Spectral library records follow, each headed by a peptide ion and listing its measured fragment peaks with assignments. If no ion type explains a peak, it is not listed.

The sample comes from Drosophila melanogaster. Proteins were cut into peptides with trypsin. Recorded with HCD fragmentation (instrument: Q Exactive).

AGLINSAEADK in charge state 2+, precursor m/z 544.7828
    (102.056 47%) = immonium E
    (129.103 100%) = y1-H2O+
    (147.113 99%) = y1+
    (242.150 53%) = b3+
    (262.140 55%) = y2+
    (333.177 75%) = y3+
    (462.222 35%) = y4+
    (734.332 78%) = y7+
    (847.412 51%) = y8+
Confidence in the match: 99%